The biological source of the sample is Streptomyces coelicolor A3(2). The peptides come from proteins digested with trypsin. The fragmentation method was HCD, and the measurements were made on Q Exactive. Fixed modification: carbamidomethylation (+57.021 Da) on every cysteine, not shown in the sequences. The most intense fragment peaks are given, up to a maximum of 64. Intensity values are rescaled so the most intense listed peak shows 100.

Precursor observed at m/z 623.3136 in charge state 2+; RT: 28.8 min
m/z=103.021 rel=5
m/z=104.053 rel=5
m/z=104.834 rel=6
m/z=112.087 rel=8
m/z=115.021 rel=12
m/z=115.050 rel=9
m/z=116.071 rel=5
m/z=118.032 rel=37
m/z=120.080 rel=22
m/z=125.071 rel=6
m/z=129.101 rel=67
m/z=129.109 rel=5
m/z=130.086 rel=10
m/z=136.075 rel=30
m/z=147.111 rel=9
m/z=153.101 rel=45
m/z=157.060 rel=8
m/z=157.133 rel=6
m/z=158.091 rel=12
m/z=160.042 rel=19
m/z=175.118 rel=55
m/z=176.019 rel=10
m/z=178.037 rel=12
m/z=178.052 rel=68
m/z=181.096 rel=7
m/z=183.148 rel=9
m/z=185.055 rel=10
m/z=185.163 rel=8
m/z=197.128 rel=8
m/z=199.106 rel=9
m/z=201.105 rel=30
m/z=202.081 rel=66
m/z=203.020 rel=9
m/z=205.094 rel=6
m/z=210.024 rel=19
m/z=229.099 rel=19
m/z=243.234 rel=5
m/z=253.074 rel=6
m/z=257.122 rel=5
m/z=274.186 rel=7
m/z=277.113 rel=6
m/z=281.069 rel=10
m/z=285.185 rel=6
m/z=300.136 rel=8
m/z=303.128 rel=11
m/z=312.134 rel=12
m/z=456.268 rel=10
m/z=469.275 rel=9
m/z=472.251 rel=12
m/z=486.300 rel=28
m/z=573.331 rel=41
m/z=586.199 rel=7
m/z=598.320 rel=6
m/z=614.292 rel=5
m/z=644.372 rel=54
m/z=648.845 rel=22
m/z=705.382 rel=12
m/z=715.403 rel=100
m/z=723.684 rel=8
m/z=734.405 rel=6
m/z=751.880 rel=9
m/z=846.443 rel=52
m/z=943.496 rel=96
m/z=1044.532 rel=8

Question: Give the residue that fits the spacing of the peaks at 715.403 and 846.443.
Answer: Observed 131.040, residue mass 131.040, matched to methionine (M).

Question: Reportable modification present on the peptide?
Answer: No, none.

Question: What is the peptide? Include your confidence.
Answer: SNTPMAASPLTR, probability 0.99

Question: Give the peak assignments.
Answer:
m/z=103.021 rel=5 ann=?
m/z=104.053 rel=5 ann=immonium M
m/z=104.834 rel=6 ann=?
m/z=112.087 rel=8 ann=immonium R-NH3
m/z=115.021 rel=12 ann=?
m/z=115.050 rel=9 ann=?
m/z=116.071 rel=5 ann=?
m/z=118.032 rel=37 ann=?
m/z=120.080 rel=22 ann=?
m/z=125.071 rel=6 ann=?
m/z=129.101 rel=67 ann=?
m/z=129.109 rel=5 ann=?
m/z=130.086 rel=10 ann=?
m/z=136.075 rel=30 ann=?
m/z=147.111 rel=9 ann=?
m/z=153.101 rel=45 ann=?
m/z=157.060 rel=8 ann=?
m/z=157.133 rel=6 ann=?
m/z=158.091 rel=12 ann=y1-NH3
m/z=160.042 rel=19 ann=?
m/z=175.118 rel=55 ann=y1
m/z=176.019 rel=10 ann=?
m/z=178.037 rel=12 ann=?
m/z=178.052 rel=68 ann=?
m/z=181.096 rel=7 ann=int TP-H2O
m/z=183.148 rel=9 ann=?
m/z=185.055 rel=10 ann=b2-NH3
m/z=185.163 rel=8 ann=?
m/z=197.128 rel=8 ann=?
m/z=199.106 rel=9 ann=int TP
m/z=201.105 rel=30 ann=int PM-CO
m/z=202.081 rel=66 ann=b2
m/z=203.020 rel=9 ann=?
m/z=205.094 rel=6 ann=?
m/z=210.024 rel=19 ann=?
m/z=229.099 rel=19 ann=int PM
m/z=243.234 rel=5 ann=?
m/z=253.074 rel=6 ann=?
m/z=257.122 rel=5 ann=?
m/z=274.186 rel=7 ann=?
m/z=277.113 rel=6 ann=?
m/z=281.069 rel=10 ann=?
m/z=285.185 rel=6 ann=?
m/z=300.136 rel=8 ann=int PMA
m/z=303.128 rel=11 ann=b3
m/z=312.134 rel=12 ann=?
m/z=456.268 rel=10 ann=?
m/z=469.275 rel=9 ann=y4-NH3
m/z=472.251 rel=12 ann=y9(2+)
m/z=486.300 rel=28 ann=y4
m/z=573.331 rel=41 ann=y5
m/z=586.199 rel=7 ann=?
m/z=598.320 rel=6 ann=?
m/z=614.292 rel=5 ann=?
m/z=644.372 rel=54 ann=y6
m/z=648.845 rel=22 ann=?
m/z=705.382 rel=12 ann=?
m/z=715.403 rel=100 ann=y7
m/z=723.684 rel=8 ann=?
m/z=734.405 rel=6 ann=?
m/z=751.880 rel=9 ann=?
m/z=846.443 rel=52 ann=y8
m/z=943.496 rel=96 ann=y9
m/z=1044.532 rel=8 ann=?

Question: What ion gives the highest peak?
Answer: The signal at m/z 715.403 corresponds to y7, namely the last 7 residues (AASPLTR), charge 1+.

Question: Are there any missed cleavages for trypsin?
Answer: Zero missed sites.

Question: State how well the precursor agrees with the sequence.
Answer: Since the calculated m/z is 623.3164, the error works out to -4.6 ppm.

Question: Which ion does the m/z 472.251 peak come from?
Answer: The ion observed at m/z 472.251 is y9(2+). It represents the last 9 residues (PMAASPLTR), charge 2+.